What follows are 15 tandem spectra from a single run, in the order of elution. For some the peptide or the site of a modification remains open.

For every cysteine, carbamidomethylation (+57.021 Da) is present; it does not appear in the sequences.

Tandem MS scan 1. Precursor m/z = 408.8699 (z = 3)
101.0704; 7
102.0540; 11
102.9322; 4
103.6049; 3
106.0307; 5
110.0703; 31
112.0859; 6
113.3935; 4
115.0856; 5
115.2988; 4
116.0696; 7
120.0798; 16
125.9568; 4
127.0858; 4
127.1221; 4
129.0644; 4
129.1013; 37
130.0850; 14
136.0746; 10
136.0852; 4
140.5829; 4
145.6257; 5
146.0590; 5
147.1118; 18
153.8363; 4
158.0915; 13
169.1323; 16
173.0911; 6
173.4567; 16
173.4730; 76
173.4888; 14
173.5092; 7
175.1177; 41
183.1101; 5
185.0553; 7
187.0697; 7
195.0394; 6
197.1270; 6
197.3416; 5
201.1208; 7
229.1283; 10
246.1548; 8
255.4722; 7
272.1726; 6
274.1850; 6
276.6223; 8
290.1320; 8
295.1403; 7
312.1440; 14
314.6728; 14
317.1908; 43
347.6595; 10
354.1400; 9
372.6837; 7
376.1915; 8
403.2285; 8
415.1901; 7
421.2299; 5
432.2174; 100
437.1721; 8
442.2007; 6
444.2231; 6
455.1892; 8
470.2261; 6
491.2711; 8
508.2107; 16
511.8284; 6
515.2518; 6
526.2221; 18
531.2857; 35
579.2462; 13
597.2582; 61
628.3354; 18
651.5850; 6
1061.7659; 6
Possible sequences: {"TDHTAAPVDAAR": "confident, 99%"}
Ions assigned: y1 175.12; y2 246.15; y3 317.19; y4 432.22; y5 531.29; y6 628.34; y6²⁺ 314.67; b3 354.14; b4 455.19; b5 526.22; b6 597.26; b7²⁺ 347.66; y1-NH3 158.09; y2-NH3 229.13; y4-NH3 415.19; b4-H2O 437.17; b5-H2O 508.21; b6-H2O 579.25; int PV-CO 169.13; int TA 173.09; int DA 187.07; int PV 197.13; imm. H 110.07; imm. R-NH3 112.09

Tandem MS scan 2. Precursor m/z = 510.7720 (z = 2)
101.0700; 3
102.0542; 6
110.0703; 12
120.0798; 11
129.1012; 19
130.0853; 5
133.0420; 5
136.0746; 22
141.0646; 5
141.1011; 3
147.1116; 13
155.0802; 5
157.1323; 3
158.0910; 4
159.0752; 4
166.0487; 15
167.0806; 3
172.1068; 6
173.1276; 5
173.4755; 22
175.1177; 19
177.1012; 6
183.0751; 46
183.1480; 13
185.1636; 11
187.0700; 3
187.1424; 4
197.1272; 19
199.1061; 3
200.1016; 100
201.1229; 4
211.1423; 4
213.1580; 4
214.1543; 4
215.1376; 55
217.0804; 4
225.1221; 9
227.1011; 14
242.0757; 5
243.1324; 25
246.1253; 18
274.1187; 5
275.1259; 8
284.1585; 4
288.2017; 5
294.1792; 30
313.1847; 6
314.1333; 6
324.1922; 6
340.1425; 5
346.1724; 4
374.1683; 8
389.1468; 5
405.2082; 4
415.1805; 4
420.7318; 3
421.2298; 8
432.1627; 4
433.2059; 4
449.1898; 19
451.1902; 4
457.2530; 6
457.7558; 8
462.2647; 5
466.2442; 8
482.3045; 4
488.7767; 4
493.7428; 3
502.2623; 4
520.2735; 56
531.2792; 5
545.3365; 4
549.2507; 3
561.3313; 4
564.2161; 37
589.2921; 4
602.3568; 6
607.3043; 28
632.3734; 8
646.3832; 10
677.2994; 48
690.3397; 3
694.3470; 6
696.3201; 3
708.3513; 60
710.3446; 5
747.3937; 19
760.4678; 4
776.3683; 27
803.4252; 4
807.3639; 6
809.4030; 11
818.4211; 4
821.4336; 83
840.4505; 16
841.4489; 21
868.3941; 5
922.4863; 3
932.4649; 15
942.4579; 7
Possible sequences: {"AQITSPEFK": "confident, 99%"}
Ions assigned: y1 147.11; y2 294.18; y4 520.27; y5 607.30; y6 708.35; y7 821.43; b2 200.10; b3 313.18; y1-H2O 129.10; y1-NH3 130.09; y3-H2O 405.21; y4-H2O 502.26; y5-H2O 589.29; y6-H2O 690.34; y7-H2O 803.43; y8-NH3 932.46; y8-H2O²⁺ 466.24; b2-NH3 183.08; a2 172.11; int SPE 314.13; int PEF 374.17; int TSPE 415.18; imm. Q 101.07; imm. E 102.05; imm. F 120.08
Probable co-eluting peptide: ELVLDNCR/2 at m/z 509.75, with y1 175.12; b2 243.13; y3 449.19; y4 564.22; y5 677.30; y6 776.37

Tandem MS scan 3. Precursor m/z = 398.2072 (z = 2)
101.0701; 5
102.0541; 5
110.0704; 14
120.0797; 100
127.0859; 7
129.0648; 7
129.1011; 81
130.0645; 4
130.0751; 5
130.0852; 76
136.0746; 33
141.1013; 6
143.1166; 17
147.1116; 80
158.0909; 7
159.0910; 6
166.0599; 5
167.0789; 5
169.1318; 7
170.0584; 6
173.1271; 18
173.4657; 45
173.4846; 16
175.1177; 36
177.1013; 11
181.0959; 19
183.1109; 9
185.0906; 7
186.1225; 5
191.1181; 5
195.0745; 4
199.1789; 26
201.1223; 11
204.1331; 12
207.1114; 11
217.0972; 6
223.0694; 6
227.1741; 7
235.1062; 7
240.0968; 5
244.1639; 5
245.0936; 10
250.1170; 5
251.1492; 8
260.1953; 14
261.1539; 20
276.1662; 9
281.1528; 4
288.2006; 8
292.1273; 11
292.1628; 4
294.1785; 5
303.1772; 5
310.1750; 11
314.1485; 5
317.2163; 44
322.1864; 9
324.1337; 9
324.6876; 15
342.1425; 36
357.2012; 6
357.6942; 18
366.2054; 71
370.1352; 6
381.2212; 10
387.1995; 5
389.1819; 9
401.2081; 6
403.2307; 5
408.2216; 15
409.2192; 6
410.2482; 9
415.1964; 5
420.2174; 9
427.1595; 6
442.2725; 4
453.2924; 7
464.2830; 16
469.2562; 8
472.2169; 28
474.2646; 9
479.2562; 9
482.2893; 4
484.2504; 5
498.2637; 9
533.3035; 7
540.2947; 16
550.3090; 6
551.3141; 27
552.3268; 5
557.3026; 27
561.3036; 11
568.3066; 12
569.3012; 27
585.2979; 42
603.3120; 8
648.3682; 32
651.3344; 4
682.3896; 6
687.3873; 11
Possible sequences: {"M[Oxidation]PSFGLK": "tentative, 50%", "M[Oxidation]PSFGIK": "tentative, 50%"}
Mass alone cannot separate the I and L versions.
Ions assigned for the leading candidate: y1 147.11; y2 260.20; y3 317.22; y4 464.28; y5 551.31; y6 648.37; y6²⁺ 324.69; b2 245.09; y1-H2O 129.10; y1-NH3 130.09; y5-H2O 533.30; b2-CH4SO 181.10; b4-CH4SO 415.20; b5-CH4SO 472.22; b6-CH4SO 585.30; a2 217.10; precursor-CH4SO²⁺ 366.21; int SFG 292.13; int PSFG 389.18; imm. F 120.08

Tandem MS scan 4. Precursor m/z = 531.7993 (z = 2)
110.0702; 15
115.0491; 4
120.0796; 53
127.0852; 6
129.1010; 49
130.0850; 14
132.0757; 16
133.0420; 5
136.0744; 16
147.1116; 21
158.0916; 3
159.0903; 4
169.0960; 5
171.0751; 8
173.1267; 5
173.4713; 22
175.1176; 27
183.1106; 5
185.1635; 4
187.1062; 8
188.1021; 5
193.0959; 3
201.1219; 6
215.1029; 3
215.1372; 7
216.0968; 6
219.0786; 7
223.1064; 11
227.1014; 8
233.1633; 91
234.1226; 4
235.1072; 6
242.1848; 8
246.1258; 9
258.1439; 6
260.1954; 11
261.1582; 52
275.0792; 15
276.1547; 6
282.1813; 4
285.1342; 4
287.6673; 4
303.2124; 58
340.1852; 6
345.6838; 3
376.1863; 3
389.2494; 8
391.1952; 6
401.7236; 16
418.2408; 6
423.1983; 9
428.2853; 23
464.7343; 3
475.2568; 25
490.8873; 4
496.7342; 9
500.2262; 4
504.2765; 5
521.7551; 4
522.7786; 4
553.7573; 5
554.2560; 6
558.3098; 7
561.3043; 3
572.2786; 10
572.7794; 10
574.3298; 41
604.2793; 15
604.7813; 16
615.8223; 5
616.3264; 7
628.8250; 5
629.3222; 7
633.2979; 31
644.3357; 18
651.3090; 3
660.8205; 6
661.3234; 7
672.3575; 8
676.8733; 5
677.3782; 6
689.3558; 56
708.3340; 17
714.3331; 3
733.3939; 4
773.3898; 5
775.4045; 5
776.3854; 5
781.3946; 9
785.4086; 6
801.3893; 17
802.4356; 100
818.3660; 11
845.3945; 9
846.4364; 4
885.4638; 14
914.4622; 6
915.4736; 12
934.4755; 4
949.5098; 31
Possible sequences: {"IFLDGVDKR": "confident, 99%"}
Ions assigned: y1 175.12; y2 303.21; y3 418.24; y5 574.33; y5²⁺ 287.67; y6 689.36; y7 802.44; y7²⁺ 401.72; y8 949.51; y8²⁺ 475.26; b2 261.16; y1-NH3 158.09; y7-NH3 785.41; a2 233.16; int VD-CO 187.11; int VD 215.10; int FLD 376.19; imm. F 120.08

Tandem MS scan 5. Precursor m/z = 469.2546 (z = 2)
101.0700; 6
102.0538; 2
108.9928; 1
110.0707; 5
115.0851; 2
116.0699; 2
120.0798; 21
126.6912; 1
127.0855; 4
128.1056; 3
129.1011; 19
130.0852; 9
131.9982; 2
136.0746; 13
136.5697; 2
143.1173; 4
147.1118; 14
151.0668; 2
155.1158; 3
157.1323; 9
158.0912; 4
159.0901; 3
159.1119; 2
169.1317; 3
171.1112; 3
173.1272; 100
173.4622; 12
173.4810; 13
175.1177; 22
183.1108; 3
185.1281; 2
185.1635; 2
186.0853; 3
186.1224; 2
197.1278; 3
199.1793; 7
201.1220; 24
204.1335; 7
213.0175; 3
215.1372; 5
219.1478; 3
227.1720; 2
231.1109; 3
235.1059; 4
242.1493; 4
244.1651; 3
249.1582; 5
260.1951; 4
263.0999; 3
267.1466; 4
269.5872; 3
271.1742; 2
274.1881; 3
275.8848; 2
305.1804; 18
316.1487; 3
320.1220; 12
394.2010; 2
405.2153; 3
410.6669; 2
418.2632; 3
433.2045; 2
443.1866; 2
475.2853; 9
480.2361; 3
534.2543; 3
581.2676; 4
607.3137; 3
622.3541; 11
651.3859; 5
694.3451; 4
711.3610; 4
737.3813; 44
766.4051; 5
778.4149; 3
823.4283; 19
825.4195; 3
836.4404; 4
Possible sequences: {"TVDFGLTGK": "confident, 99%"}
Ions assigned: y1 147.11; y2 204.13; y3 305.18; y4 418.26; y5 475.29; y6 622.35; y7 737.38; y8 836.44; b2 201.12; b3 316.15; y1-H2O 129.10; y1-NH3 130.09; y2-H2O 186.12; b2-H2O 183.11; a2 173.13; int GL-CO 143.12; int GL 171.11; int LT-H2O 197.13; int LT 215.14; int DF-CO 235.11; int DF 263.10; int DFG 320.12; int DFGL 433.20; imm. F 120.08

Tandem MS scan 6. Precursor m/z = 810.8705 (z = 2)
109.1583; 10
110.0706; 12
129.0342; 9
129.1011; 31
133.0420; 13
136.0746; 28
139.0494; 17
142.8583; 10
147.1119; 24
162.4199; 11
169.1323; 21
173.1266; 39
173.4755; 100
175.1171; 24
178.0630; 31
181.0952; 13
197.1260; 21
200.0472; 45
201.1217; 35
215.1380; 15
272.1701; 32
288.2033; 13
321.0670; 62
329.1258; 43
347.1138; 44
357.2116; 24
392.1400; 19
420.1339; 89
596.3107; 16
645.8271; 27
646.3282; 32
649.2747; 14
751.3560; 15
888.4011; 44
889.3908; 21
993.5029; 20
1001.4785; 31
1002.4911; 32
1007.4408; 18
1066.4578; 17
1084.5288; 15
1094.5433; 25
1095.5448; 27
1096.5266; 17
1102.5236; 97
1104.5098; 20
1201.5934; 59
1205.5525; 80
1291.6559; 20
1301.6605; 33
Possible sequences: {"CCVVTLTEAADEPR": "confident, 99%"}
Ions assigned: y1 175.12; y2 272.17; y8 888.40; y9 1001.48; y10 1102.52; y11 1201.59; b2 321.07; b3 420.13; y10-H2O 1084.53; a1 133.04; a3 392.14

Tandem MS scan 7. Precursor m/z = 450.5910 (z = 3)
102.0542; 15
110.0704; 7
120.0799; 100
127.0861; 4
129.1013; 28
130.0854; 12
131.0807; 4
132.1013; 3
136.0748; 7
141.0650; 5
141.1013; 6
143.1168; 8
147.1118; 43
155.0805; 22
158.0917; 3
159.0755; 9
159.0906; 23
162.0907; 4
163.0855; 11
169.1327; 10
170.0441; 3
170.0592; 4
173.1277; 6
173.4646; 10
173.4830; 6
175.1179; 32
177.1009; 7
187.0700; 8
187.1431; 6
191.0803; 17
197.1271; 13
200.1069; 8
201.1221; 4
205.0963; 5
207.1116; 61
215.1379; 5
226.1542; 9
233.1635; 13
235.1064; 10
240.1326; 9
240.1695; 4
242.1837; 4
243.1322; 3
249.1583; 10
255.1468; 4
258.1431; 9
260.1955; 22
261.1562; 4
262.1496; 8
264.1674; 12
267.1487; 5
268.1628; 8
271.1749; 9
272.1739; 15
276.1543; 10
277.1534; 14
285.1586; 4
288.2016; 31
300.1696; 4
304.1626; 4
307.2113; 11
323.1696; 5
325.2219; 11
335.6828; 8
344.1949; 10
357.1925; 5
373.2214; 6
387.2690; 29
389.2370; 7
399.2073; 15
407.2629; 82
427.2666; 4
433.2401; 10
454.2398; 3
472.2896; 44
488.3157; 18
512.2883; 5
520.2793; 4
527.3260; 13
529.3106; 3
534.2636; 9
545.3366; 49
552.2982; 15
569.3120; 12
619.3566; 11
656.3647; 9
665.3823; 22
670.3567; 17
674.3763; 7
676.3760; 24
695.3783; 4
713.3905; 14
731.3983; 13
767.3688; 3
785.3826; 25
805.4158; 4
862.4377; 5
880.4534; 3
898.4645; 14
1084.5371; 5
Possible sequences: {"KPVFFGEGTVLR": "confident, 99%"}
Ions assigned: y1 175.12; y2 288.20; y3 387.27; y4 488.32; y5 545.34; y6 674.38; y7 731.40; b2 226.15; b3 325.22; b4 472.29; b5 619.36; b6 676.38; b7 805.42; b8 862.44; y1-NH3 158.09; y2-NH3 271.17; y5-H2O 527.33; y5-H2O²⁺ 264.17; y6-H2O 656.36; y7-H2O 713.39; b3-H2O 307.21; int GTV-H2O 240.13; int GTV 258.14; int PVF 344.19; imm. E 102.05; imm. F 120.08

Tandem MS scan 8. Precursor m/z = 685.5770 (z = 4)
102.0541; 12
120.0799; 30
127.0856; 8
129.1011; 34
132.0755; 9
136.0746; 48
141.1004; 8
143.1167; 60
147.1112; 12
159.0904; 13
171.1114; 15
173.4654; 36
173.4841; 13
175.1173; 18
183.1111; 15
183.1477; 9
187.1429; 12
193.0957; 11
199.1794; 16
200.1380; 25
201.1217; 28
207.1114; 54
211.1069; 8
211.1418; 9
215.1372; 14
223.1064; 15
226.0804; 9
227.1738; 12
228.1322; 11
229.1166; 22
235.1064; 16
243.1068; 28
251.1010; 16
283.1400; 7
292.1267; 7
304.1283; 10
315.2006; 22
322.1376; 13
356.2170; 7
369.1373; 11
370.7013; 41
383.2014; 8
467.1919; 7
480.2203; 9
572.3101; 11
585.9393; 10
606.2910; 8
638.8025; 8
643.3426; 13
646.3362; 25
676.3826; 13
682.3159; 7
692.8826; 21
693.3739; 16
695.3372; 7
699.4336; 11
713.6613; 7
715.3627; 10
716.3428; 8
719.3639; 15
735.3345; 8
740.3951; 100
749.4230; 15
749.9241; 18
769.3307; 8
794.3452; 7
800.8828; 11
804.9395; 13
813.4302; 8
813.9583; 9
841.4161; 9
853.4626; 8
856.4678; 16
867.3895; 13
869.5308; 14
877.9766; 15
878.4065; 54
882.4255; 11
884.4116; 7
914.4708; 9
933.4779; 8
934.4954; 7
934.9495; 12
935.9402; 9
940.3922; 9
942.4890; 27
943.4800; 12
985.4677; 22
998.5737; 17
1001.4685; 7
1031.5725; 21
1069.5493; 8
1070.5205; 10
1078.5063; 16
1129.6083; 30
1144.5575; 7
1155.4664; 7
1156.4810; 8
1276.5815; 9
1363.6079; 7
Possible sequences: {"SFSYVWTLPASHSPGKDDTNCLTR": "fairly confident, 90%"}
Ions assigned: y1 175.12; y11 1276.58; y11²⁺ 638.80; y12 1363.61; y12²⁺ 682.32; y14²⁺ 794.35; y16²⁺ 878.41; y16³⁺ 585.94; y17²⁺ 934.95; y18²⁺ 985.47; y19²⁺ 1078.51; b2 235.11; b3 322.14; b3-H2O 304.13; b4-H2O 467.19; a2 207.11; int PASHS 480.22; imm. F 120.08; imm. Y 136.07; imm. W 159.09

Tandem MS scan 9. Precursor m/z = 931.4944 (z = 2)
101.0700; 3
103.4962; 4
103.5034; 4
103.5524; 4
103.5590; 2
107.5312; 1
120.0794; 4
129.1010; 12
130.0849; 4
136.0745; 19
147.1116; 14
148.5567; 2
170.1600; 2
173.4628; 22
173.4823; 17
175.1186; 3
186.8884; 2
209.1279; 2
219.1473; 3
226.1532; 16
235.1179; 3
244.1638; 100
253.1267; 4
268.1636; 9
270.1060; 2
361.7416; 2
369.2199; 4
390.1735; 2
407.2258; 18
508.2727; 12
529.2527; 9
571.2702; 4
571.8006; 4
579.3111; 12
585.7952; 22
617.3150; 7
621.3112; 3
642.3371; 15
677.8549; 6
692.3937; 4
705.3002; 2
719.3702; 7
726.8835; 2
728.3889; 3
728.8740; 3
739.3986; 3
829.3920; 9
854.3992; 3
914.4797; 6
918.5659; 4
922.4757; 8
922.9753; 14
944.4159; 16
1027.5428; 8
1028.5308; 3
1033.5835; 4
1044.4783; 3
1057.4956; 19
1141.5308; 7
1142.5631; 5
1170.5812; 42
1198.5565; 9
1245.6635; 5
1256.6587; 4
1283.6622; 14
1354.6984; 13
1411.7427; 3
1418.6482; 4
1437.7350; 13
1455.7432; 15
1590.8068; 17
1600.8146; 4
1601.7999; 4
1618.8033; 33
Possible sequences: {"NFQARPDDILIATYPK": "confident, 99%"}
Ions assigned: y1 147.11; y2 244.16; y3 407.23; y4 508.27; y5 579.31; y6 692.39; y8 918.57; y9 1033.58; y11 1245.66; b3 390.17; b5 617.32; b7 829.39; b8 944.42; b9 1057.50; b9²⁺ 529.25; b10 1170.58; b10²⁺ 585.80; b11 1283.66; b11²⁺ 642.34; b12 1354.70; b12²⁺ 677.85; b13 1455.74; b14 1618.80; y1-H2O 129.10; y1-NH3 130.08; y2-H2O 226.15; b13-H2O 1437.74; b13-H2O²⁺ 719.37; b14-H2O 1600.81; b14-NH3 1601.80; a14 1590.81; precursor-H2O²⁺ 922.48; precursor-NH3²⁺ 922.98; imm. Q 101.07; imm. F 120.08; imm. Y 136.07

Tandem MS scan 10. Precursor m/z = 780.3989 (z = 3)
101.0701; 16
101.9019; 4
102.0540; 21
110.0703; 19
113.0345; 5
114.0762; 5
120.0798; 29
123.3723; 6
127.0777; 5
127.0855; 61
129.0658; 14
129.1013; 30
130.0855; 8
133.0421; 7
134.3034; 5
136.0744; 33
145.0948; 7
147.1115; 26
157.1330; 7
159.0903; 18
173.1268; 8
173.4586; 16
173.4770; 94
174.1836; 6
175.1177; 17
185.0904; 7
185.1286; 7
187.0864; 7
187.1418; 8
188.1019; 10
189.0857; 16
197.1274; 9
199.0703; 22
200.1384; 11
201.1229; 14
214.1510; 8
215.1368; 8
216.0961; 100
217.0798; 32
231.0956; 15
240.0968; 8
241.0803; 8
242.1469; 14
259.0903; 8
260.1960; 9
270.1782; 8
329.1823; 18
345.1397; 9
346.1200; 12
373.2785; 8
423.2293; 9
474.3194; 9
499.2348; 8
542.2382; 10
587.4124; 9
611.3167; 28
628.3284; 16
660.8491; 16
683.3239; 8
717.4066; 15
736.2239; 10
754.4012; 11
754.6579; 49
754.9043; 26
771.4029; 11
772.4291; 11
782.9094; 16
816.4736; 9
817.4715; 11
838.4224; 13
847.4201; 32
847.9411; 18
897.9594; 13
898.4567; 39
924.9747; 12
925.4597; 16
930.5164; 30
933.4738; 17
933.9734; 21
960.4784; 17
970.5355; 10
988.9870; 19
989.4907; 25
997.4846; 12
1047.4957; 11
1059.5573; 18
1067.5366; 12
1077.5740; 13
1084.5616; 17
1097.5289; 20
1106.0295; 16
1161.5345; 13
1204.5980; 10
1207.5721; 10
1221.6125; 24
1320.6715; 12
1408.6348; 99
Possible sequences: {"AITHPYYNSNTFNNDITLLK": "fairly confident, 90%"}
Ions assigned: y1 147.11; y2 260.20; y3 373.28; y3²⁺ 187.14; y4 474.32; y5 587.41; y7 816.47; y8 930.52; y9 1077.57; b2 185.13; b4 423.23; b9 1047.50; b10 1161.53; y1-H2O 129.10; y1-NH3 130.09; y9-H2O 1059.56; a2 157.13; imm. H 110.07; imm. F 120.08; imm. Y 136.07

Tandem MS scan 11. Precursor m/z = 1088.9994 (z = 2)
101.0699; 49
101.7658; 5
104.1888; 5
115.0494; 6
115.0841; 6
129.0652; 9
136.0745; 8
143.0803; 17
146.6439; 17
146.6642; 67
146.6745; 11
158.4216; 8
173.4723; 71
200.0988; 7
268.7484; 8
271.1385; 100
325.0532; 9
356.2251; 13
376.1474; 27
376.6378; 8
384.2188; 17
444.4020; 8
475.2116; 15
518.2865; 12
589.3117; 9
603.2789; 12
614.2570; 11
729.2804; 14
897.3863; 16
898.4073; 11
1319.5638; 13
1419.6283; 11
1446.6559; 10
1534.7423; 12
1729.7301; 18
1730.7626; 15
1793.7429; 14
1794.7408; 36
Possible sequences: {"AAQIPYDVQYADIDYM[Oxidation]ER": "fairly confident, 90%"}
Ions assigned: y4 614.26; y5 729.28; y10 1319.56; y14 1793.74; y14²⁺ 897.39; b2 143.08; b3 271.14; b4 384.22; a2 115.08; a4 356.23; int PYD 376.15; int PYDV 475.21; imm. Q 101.07; imm. Y 136.07

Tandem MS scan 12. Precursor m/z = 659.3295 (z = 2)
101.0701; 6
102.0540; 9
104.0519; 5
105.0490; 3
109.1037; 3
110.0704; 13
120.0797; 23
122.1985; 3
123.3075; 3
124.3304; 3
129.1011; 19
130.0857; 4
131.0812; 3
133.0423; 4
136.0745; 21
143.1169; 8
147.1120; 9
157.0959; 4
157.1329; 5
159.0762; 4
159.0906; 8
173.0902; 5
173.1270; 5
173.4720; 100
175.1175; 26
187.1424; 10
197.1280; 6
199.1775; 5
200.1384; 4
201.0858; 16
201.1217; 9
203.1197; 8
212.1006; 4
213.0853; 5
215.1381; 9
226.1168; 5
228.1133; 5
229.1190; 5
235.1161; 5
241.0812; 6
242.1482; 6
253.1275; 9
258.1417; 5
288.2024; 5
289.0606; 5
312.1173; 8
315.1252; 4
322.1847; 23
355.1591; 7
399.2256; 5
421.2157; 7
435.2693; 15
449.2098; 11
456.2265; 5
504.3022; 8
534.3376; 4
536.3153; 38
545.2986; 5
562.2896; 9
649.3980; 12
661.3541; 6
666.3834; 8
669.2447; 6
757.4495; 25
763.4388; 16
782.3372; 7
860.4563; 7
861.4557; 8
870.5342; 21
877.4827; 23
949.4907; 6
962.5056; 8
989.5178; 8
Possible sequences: {"[Gln->pyro-Glu]-QEAENNLTLFR": "fairly confident, 90%"}
Ions assigned: y1 175.12; y2 322.18; y3 435.27; y4 536.32; y5 649.40; y6 763.44; y7 877.48; b2 241.08; b3 312.12; b6 669.24; y7-NH3 860.46; a2 213.09; int AEN 315.13; imm. Q 101.07; imm. E 102.05; imm. F 120.08

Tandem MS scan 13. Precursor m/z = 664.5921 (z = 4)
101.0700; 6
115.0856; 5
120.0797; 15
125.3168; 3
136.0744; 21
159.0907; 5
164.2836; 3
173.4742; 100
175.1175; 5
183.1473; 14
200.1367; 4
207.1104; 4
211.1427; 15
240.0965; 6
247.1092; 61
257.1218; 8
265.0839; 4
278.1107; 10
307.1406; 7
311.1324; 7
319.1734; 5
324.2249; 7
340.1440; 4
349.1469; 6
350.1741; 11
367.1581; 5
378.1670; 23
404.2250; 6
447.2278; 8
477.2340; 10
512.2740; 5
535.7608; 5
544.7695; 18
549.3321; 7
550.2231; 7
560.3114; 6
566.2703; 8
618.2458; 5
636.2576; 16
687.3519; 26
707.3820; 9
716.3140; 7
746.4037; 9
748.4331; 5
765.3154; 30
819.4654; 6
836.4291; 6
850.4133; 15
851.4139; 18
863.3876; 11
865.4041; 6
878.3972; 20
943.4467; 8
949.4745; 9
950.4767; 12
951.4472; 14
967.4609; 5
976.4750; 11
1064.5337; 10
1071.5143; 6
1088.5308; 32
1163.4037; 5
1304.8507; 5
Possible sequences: {"YNAADTPPLLQQAALPLLTNDQCK": "fairly confident, 90%"}
Ions assigned: y2 307.14; y4 550.22; y6 765.32; y7 878.40; y9 1088.53; y9²⁺ 544.77; b2 278.11; b3 349.15; b6 636.26; b9 943.45; y9-NH3 1071.51; y9-H2O²⁺ 535.76; b6-H2O 618.25; int NAA 257.12; int PLL 324.22; int PPLLQ 549.33; imm. Q 101.07; imm. Y 136.07

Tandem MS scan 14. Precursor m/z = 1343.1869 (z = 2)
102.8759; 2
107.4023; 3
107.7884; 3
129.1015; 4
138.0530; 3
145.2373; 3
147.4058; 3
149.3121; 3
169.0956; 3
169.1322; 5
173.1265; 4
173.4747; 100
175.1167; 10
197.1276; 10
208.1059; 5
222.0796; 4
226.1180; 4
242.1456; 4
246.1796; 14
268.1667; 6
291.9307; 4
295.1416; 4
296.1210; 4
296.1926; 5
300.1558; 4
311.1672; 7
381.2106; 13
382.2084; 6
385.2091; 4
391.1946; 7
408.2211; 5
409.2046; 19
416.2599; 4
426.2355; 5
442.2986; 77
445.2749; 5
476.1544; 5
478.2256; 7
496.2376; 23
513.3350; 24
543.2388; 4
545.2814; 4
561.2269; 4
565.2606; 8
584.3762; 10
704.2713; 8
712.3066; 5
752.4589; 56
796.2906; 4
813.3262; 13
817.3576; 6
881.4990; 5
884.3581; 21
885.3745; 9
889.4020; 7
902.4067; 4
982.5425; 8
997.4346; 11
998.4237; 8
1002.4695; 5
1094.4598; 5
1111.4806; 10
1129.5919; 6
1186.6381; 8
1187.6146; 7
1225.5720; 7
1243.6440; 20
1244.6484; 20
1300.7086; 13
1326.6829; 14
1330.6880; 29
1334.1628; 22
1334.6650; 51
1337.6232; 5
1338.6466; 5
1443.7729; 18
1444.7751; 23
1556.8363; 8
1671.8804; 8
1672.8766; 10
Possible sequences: {"QPSLSSDDALDILSGGFTEPAAAPVVK": "confident, 99%"}
Ions assigned: y2 246.18; y4 442.30; y5 513.34; y6 584.38; y8 752.46; y9 881.50; y10 982.54; y12 1186.64; y13 1243.64; y14 1330.69; y15 1443.77; y16 1556.84; y17 1671.88; b2 226.12; b4 426.24; y1-H2O 129.10; b2-H2O 208.11; b3-H2O 295.14; b3-NH3 296.12; b4-H2O 408.22; b4-NH3 409.20; b5-NH3 496.24; b8-NH3 813.33; b9-NH3 884.36; b10-NH3 997.43; b11-H2O 1111.48; b13-NH3 1338.65; precursor-H2O²⁺ 1334.16; precursor-NH3²⁺ 1334.67; int PA 169.10; int PV-CO 169.13; int PV 197.13; int PVV 296.19; int PAAA 311.17; y13 isotope 1244.65; y15 isotope 1444.78; y17 isotope 1672.88

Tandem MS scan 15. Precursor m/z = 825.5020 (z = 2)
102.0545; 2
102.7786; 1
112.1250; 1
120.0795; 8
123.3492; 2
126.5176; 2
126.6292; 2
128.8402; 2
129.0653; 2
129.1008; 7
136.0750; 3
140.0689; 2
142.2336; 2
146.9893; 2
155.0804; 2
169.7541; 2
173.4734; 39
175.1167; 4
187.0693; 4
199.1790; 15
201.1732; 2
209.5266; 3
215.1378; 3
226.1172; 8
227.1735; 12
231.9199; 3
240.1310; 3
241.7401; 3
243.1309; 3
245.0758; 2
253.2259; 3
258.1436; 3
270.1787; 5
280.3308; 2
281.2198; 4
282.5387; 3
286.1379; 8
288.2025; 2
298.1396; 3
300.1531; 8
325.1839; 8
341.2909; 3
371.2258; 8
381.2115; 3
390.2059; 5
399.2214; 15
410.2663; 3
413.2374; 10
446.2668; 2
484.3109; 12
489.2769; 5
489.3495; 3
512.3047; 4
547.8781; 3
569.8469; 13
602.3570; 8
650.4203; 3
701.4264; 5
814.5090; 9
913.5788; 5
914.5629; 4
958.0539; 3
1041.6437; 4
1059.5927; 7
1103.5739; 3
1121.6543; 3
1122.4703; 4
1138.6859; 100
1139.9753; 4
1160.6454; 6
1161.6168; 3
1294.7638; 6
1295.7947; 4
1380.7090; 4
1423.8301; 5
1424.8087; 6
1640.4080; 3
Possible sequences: {"ILEGVPQVLVLVTGGR": "confident, 99%"}
Ions assigned: y1 175.12; y4 390.21; y5 489.28; y6 602.36; y7 701.43; y8 814.51; y9 913.58; y10 1041.64; y11 1138.69; y11²⁺ 569.85; y13 1294.76; y14 1423.83; b2 227.17; b4 413.24; b5 512.30; y11-NH3 1121.65; a2 199.18; a5 484.31; int EG 187.07; int LE-CO 215.14; int PQ 226.12; int VTG-H2O 240.13; int LE 243.13; int VTG 258.14; int EGV 286.14; int LEG 300.15; int VPQ 325.18; int LVTG 371.23; int LEGV 399.22; int PQVLVL 650.42; imm. E 102.05

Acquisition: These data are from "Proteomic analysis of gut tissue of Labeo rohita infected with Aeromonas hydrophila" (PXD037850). The biological material was derived from Labeo rohita. Proteomic comparison of intestine tissue of Labeo rohita (rohu) infected with Aeromonas hydrophila versus PBS-injected controls, sampled 48 hours after challenge. Label-free discovery proteomics on four pooled samples per group, with targeted SRM validation. Conditions of this sample: material: intestine tissue; treatment: vehicle (PBS injection); time: 48 hours post infection. Proteolysis: trypsin. These are HCD spectra acquired on Orbitrap Fusion.